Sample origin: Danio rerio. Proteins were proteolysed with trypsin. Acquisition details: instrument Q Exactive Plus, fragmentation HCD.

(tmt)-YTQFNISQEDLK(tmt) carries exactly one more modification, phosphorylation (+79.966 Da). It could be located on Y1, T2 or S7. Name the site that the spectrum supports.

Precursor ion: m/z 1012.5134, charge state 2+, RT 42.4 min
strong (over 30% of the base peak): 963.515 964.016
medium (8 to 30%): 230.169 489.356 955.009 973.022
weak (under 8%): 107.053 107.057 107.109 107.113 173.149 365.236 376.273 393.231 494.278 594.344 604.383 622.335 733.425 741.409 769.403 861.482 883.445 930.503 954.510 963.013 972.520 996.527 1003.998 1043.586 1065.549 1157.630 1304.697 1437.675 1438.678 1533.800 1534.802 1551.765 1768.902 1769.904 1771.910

The location is S7: (tmt)-YTQFNIS(ph)QEDLK(tmt). Take b3 at 622.335, b4 at 769.403 and b5 at 883.445: this evidence fits S7 and not T2. Fits S7, not Y1: b1 at 393.231, b3 at 622.335 and b5 at 883.445.

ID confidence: secure
Ions assigned: whole tag 230.17; a1 365.24; y1 376.27; b1 393.23; y2 489.36; b2 494.28; a3 594.34; y3 604.38; b3 622.34; y4 733.43; a4 741.41; b4 769.40; y5 861.48; b5 883.45; y6-H3PO4 930.50; p-H3PO4^2 963.52; p-H3PO4^2 M+1 964.02; b6 996.53; p-NH3^2 1004.00; y7-H3PO4 1043.59; b7-H3PO4 1065.55; y8-H3PO4 1157.63; y9-H3PO4 1304.70; b10-H3PO4 1437.68; b10-H3PO4 M+1 1438.68; y11-H3PO4 1533.80; y11-H3PO4 M+1 1534.80